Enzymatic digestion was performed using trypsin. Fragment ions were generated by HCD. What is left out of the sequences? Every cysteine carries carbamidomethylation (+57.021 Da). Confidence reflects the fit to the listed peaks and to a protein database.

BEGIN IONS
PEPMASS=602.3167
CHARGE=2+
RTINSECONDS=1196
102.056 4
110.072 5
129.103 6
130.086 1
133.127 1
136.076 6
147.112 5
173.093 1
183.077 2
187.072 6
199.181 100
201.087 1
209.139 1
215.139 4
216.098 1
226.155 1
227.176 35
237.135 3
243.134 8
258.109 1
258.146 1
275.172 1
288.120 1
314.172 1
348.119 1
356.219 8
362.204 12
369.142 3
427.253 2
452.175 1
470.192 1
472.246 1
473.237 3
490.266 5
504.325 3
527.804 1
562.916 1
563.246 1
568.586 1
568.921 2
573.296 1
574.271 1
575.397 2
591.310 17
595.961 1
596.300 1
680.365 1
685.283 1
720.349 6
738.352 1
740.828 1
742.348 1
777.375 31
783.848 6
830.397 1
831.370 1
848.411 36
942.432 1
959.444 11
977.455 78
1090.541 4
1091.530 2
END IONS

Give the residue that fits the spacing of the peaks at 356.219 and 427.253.
Here the gap is 71.034, a match for alanine (A) with its residue mass of 71.037.

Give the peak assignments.
ion	m/z
a2	199.181
y9	977.455
y8	848.411
b2	227.176
y7	777.375
y5	591.310
y3	362.204
y9-18	959.444
b3	356.219
int. IE	243.134
y6	720.349
int. GE	187.072
y1-18	129.103
y1	147.112
y4	490.266
y10	1090.541
Imm-E	102.056
int. IE-28	215.139
y4-17	473.237
int. EA-18	183.077
b4	427.253
int. EA	201.087
y2-17	258.146
y8-18	830.397
int. EAG	258.109
y1-17	130.086
int. IEA	314.172
y5-18	573.296
int. GET	288.120
y2	275.172
int. QS	216.098
int. EA-28	173.093

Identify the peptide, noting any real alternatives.
- LIEAGETQSQK (99%)

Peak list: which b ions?
b2, b3 and b4.

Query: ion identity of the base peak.
At m/z 199.181: a2, corresponding to the first 2 residues (LI), charge 1+, minus CO.